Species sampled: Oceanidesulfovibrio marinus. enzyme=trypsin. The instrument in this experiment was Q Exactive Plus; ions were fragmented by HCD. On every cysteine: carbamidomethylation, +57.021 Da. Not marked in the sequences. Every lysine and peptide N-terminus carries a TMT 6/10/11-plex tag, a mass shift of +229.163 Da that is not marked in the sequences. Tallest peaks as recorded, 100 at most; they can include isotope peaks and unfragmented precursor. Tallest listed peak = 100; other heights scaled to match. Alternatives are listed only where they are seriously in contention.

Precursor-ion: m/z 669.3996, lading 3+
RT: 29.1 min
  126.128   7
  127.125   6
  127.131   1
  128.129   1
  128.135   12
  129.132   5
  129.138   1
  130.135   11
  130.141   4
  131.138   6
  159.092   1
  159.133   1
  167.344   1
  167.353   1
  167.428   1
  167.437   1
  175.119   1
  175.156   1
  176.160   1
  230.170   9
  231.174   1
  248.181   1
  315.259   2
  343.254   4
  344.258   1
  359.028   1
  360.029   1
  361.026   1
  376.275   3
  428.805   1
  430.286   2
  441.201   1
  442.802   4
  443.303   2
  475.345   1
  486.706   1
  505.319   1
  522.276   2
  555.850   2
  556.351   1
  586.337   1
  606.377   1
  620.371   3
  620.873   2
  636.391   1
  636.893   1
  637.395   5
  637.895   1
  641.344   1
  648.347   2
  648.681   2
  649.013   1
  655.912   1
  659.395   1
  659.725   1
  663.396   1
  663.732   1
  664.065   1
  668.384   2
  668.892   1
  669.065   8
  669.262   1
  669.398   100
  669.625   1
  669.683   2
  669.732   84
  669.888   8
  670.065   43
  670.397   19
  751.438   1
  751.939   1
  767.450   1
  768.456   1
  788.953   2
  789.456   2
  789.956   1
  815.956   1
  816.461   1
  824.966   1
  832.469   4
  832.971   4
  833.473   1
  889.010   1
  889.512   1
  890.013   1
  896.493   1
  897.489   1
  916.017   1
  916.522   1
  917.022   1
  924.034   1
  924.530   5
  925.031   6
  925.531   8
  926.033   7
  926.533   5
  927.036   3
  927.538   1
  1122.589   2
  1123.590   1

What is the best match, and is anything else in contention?
ISPKPEEVYEK [high, 99%]

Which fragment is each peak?
reporter ion at 126.128 | reporter ion at 127.125 | reporter ion at 127.131 | reporter ion at 128.129 | reporter ion at 128.135 | reporter ion at 129.132 | reporter ion at 129.138 | reporter ion at 130.135 | reporter ion at 130.141 | reporter ion at 131.138 | intact tag at 230.170 | intact tag iso1 at 231.174 | a1 at 315.259 | b1 at 343.254 | b1 iso1 at 344.258 | y1 at 376.275 | b2 at 430.286 | b4^2+ at 442.802 | b4^2+ iso1 at 443.303 | y2 at 505.319 | b6^2+ at 555.850 | b6^2+ iso1 at 556.351 | b7^2+ at 620.371 | b7^2+ iso1 at 620.873 | parent-H2O^3+ at 663.396 | parent-H2O^3+ iso1 at 663.732 | parent-H2O^3+ iso2 at 664.065 | parent^3+ at 669.398 | parent^3+ iso1 at 669.732 | parent^3+ iso2 at 670.065 | parent^3+ iso3 at 670.397 | b9^2+ at 751.438 | b9^2+ iso1 at 751.939 | y4 at 767.450 | y4 iso1 at 768.456 | y9^2+ at 788.953 | y9^2+ iso1 at 789.456 | y9^2+ iso2 at 789.956 | b10^2+ at 815.956 | b10^2+ iso1 at 816.461 | y10^2+ at 832.469 | y10^2+ iso1 at 832.971 | y10^2+ iso2 at 833.473 | y5 at 896.493 | y5 iso1 at 897.489 | y7 at 1122.589 | y7 iso1 at 1123.590

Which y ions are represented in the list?
y1, y2, y4, y5, y7, y9 and y10.

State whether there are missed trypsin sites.
None were missed.